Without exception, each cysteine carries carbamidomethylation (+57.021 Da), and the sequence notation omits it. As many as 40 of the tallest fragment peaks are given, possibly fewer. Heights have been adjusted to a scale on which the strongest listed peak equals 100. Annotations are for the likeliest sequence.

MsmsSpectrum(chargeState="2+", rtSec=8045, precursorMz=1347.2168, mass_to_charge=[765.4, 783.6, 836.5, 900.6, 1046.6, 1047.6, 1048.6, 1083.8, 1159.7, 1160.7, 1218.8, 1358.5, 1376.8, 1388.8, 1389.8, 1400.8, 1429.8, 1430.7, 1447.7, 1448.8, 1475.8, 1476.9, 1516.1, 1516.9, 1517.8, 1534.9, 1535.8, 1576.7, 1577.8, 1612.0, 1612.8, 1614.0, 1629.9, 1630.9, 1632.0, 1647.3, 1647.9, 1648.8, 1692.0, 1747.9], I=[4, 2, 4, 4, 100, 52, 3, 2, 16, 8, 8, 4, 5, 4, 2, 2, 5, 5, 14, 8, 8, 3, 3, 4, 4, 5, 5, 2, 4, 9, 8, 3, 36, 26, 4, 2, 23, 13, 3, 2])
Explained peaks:
ion	m/z
y6+	765.4
y7+	836.5
y9+	1046.6
y9+ iso1	1047.6
y10+	1159.7
y10+ iso1	1160.7
b11+	1218.8
b13+	1376.8
y13+	1388.8
y13+ iso1	1389.8
b14-H2O+	1429.8
b14+	1447.7
b14+ iso1	1448.8
y14+	1475.8
y14+ iso1	1476.9
b15-H2O+	1516.9
b15-NH3+	1517.8
b15+	1534.9
b15+ iso1	1535.8
b16-H2O+	1629.9
b16+	1647.9
b16+ iso1	1648.8
y17+	1747.9
Sequence: VIVYLQETGNTSAASIPLAFDWAVK [0.90]
Modifications: none; Formula: C125H193N29O37; Theoretical neutral mass: 2692.4112 Da; Precursor error: +2.9 ppm; Share of listed intensity explained: 79%; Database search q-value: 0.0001; Protein: Beta-ketoacyl-[acyl-carrier-protein] synthase III (fabH, A0A150WE27); Residues: 279-303; Organism: Bdellovibrio bacteriovorus; Precursor neutral mass: 2692.419 Da

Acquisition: Experimental condition: organism: Bdellovibrio bacteriovorus; material: cells; extract: sucrose gradient top fraction (soluble cytosolic proteins); method: LTQ Orbitrap Velos, CID, 120 min stepped gradient. The digest was prepared with trypsin. Ion dissociation was performed by CID. Expect fragment mass errors of up to 0.5 m/z.